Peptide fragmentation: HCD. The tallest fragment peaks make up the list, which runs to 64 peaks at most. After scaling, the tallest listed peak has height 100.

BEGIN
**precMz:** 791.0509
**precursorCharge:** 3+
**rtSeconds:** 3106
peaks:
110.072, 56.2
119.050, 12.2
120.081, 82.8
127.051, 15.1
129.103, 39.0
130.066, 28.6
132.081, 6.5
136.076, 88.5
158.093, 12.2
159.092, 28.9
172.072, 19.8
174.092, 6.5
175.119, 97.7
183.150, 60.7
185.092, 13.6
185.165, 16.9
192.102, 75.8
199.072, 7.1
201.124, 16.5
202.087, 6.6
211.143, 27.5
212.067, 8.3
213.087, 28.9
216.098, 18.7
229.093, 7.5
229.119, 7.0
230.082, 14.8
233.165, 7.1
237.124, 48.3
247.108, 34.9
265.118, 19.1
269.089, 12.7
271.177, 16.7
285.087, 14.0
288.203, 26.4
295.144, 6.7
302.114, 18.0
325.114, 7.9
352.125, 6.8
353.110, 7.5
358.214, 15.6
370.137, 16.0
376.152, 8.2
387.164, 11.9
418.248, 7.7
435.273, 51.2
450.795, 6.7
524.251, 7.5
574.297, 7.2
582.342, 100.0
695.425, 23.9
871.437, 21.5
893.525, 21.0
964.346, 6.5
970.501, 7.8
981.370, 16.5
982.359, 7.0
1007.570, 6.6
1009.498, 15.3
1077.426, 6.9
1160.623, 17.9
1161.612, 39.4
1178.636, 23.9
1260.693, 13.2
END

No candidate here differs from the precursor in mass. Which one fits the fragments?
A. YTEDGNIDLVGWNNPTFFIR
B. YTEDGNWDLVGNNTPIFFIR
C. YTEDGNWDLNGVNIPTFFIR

Candidate B: YTEDGNWDLVGNNTPIFFIR.

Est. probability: 99%
Assignments: imm(F) = 120.08 | imm(Y) = 136.08 | y1-17 = 158.09 | imm(W) = 159.09 | GN internal = 172.07 | y1 = 175.12 | PI-28 internal = 183.15 | DL-28 internal = 201.12 | PI internal = 211.14 | NT internal = 216.10 | NN internal = 229.09 | DL internal = 229.12 | a2 = 237.12 | b2-18 = 247.11 | b2 = 265.12 | y2-17 = 271.18 | y2 = 288.20 | FF internal = 295.14 | WD internal = 302.11 | PIF internal = 358.21 | b3-18 = 376.15 | GNNT internal = 387.16 | y3-17 = 418.25 | y3 = 435.27 | y4 = 582.34 | y5 = 695.43 | y7 = 893.53 | b8 = 981.37 | y8 = 1007.57 | b9-17 = 1077.43 | y10-18 = 1160.62 | y10-17 = 1161.61 | y10 = 1178.64